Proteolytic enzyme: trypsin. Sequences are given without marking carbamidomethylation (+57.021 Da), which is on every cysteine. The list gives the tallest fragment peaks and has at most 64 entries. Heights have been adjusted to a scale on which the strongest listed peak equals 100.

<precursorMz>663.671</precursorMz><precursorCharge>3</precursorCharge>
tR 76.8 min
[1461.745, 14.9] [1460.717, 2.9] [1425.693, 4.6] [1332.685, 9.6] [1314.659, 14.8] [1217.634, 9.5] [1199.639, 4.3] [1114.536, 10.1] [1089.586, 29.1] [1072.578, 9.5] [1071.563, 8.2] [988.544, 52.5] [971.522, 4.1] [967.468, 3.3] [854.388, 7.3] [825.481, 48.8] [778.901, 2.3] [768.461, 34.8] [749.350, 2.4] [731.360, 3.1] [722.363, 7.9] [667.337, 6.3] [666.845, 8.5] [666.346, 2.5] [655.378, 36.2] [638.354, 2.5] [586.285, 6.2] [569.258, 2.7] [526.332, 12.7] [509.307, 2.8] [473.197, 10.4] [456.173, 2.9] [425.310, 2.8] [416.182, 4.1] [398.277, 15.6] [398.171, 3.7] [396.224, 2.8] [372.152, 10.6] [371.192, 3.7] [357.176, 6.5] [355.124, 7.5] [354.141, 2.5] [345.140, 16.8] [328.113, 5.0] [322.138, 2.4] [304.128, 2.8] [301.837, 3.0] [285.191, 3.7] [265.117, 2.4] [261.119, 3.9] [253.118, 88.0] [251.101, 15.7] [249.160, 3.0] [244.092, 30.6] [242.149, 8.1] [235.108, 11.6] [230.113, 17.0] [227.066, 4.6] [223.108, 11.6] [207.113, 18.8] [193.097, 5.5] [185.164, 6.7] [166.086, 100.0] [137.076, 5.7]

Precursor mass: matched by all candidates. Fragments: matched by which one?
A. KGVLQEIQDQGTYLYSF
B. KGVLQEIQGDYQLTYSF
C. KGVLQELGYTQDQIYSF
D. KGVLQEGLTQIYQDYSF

C, that is, KGVLQELGYTQDQIYSF. Matched b and y ions: 9 for A, 8 for B, 15 for C and 8 for D.

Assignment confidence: secure
Annotated peaks: {"y_1": 166.086, "YS-CO internal": 223.108, "TQ internal": 230.113, "y_2-H2O": 235.108, "LQ internal": 242.149, "QD internal": 244.092, "YS internal": 251.101, "y_2": 253.118, "YT internal": 265.117, "b_3": 285.191, "GYT-H2O internal": 304.128, "GYT internal": 322.138, "TQD internal": 345.140, "DQI internal": 357.176, "LQE internal": 371.192, "QDQ internal": 372.152, "y_3-H2O": 398.171, "b_4": 398.277, "y_3": 416.182, "TQDQ internal": 473.197, "b_5-NH3": 509.307, "b_5": 526.332, "b_6-NH3": 638.354, "b_6": 655.378, "b_12^2+": 666.845, "b_13-NH3^2+": 722.363, "b_7": 768.461, "b_14-NH3^2+": 778.901, "b_8": 825.481, "b_9-NH3": 971.522, "b_9": 988.544, "b_10-NH3": 1072.578, "b_10": 1089.586, "b_11-H2O": 1199.639, "b_11": 1217.634, "b_12-H2O": 1314.659, "b_12": 1332.685, "b_13": 1460.717}